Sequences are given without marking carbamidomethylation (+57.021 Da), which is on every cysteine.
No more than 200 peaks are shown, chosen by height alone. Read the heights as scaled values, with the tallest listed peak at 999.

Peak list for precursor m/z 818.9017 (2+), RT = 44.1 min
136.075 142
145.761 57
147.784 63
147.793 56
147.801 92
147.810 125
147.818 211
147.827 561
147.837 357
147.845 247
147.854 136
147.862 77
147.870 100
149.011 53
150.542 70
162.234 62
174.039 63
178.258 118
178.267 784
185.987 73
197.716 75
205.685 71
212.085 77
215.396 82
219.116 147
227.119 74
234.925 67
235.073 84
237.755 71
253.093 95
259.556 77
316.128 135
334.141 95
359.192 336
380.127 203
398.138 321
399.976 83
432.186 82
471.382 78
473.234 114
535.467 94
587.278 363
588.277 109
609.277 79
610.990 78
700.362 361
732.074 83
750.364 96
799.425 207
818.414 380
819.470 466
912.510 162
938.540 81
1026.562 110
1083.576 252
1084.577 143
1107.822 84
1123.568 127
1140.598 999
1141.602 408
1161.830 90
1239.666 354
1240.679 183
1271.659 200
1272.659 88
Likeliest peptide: YSM(+15.99)VGGNLVINNPDK
Probability correct: 99%
Mods: oxidation on M3; Error: -2.3 ppm; Explained intensity: 44%; Protein match: Contactin-1 (CNTN1, A0A096MQ08); Protein positions: 125-139; Measured neutral mass: 1635.789 Da; Order taken from the database: Y1-M3, P13-K15
Interpreted peaks: 136.08 imm. Y, 235.07 int(SM(+15.99)), 334.14 b(3)-CH4SO, 359.19 y(3), 380.13 b(3)-H2O, 398.14 b(3), 473.23 y(4), 587.28 y(5), 588.28 y(5) isotope, 700.36 y(6), 799.43 y(7), 912.51 y(8), 1026.56 y(9), 1083.58 y(10), 1084.58 y(10) isotope, 1123.57 y(11)-NH3, 1140.60 y(11), 1141.60 y(11) isotope, 1239.67 y(12), 1240.68 y(12) isotope

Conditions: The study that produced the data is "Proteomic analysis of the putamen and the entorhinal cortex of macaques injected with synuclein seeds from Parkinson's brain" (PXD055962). Conditions of this sample: organism: Papio (baboon). Proteolysis was carried out with trypsin. Which instrument and fragmentation? Orbitrap Fusion Lumos and HCD.